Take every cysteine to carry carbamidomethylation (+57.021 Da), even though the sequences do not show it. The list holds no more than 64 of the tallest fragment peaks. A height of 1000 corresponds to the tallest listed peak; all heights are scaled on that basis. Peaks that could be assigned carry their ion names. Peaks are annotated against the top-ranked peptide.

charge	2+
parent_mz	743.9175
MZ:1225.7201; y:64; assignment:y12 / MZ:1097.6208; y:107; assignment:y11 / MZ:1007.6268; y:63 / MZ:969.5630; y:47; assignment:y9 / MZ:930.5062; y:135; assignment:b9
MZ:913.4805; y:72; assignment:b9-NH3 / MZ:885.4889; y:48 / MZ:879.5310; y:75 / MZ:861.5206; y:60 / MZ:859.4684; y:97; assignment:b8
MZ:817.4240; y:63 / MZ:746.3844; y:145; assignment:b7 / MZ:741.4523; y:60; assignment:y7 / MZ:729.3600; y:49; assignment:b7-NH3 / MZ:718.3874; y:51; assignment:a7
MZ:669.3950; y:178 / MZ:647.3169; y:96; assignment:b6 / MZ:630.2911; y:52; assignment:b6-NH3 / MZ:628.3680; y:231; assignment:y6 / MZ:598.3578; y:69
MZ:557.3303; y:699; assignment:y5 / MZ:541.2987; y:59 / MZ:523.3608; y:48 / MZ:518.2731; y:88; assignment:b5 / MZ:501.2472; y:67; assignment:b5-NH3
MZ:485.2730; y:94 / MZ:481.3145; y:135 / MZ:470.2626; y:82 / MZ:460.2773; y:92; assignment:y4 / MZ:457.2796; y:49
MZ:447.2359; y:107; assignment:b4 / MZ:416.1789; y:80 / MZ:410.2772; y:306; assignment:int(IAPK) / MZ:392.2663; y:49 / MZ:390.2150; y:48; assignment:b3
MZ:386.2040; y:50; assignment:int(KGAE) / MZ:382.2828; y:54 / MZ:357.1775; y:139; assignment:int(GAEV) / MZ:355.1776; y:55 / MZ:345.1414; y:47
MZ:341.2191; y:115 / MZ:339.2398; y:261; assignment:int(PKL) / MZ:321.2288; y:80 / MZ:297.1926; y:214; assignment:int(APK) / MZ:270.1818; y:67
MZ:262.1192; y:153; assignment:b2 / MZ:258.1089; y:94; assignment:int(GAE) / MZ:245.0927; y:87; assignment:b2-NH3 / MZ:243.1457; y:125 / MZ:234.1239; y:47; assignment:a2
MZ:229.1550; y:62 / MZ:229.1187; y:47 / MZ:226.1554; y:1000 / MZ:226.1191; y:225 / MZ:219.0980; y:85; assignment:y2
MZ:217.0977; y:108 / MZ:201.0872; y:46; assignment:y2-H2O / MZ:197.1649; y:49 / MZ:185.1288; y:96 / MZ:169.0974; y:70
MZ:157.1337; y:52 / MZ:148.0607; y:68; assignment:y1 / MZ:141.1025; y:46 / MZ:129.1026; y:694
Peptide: FNKGAEVIAPKLAE, very high, 99%
Mods: none
Elemental formula: C68H111N17O20
Monoisotopic mass: 1485.8191 Da
Mass error: +0.9 ppm
Intensity explained: 48%
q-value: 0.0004
Protein match: Glutamate dehydrogenase (gdh-1, Q23621)
Protein's organism: Caenorhabditis elegans
Precursor neutral mass: 1485.820 Da
Peptide ends: one end was not made by the enzyme
Residues the ladder does not order: F1-N2, K11-L12

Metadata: Sample species: Caenorhabditis elegans. Recorded for this sample: strain: syp-4::ha(ie29); gfp::cosa-1(meIs8); genotype: HA-tagged SYP-4, GFP-tagged COSA-1; material: meiotic nuclei from germline; time: young adult (48 hours after L1); medium: peptone-enriched nematode growth medium with E. coli OP50; treatment: bait: anti-HA antibody (SYP-4::HA); extract: anti-HA immunoprecipitation, in-gel digestion. For digestion, chymotrypsin was used.